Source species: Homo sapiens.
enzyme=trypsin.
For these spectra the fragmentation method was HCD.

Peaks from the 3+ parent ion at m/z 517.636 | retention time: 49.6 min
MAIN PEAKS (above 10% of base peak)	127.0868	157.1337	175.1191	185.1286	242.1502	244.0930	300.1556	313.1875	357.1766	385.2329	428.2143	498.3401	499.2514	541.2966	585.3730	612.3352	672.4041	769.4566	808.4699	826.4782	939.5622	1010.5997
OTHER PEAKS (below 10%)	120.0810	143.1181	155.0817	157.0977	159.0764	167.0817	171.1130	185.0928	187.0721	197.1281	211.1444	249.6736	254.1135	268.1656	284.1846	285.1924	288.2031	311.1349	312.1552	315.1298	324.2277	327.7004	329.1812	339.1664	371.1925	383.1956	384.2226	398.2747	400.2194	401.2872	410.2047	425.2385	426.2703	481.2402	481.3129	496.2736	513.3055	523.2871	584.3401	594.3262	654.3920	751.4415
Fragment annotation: internal GP-CO = 127.0868 | internal GL-CO = 143.1181 | internal GP = 155.0817 | internal PS-CO = 157.0977 | a2 = 157.1337 | internal DA-CO = 159.0764 | internal PS-H2O = 167.0817 | internal GL = 171.1130 | y1 = 175.1191 | internal PS = 185.0928 | b2 = 185.1286 | internal DA = 187.0721 | internal PL = 211.1444 | internal AGL = 242.1502 | internal DAG = 244.0930 | y4²⁺ = 249.6736 | internal LGP = 268.1656 | y5-H2O²⁺ = 284.1846 | y2 = 288.2031 | b3 = 300.1556 | internal AGLA = 313.1875 | internal PLL = 324.2277 | y6-H2O²⁺ = 327.7004 | internal LDAG = 357.1766 | b4 = 371.1925 | y7²⁺ = 385.2329 | a5 = 400.2194 | y3 = 401.2872 | b5-H2O = 410.2047 | b5 = 428.2143 | y4-NH3 = 481.3129 | y4 = 498.3401 | a6 = 513.3055 | b6-H2O = 523.2871 | b6 = 541.2966 | a7 = 584.3401 | y5 = 585.3730 | b7-H2O = 594.3262 | b7 = 612.3352 | y6-H2O = 654.3920 | y6 = 672.4041 | y7-H2O = 751.4415 | y7 = 769.4566 | y8-H2O = 808.4699 | y8 = 826.4782 | y9 = 939.5622 | y10 = 1010.5997
ID: ALDAGLALGPSSPLLR, confident
Formula: C69H119N19O21
Backbone bonds with an ion: 14 of 15
From protein: BLOC-2 complex member HPS6 (HPS6, Q86YV9)
Protein positions: 652-667
Precursor neutral mass: 1549.886 Da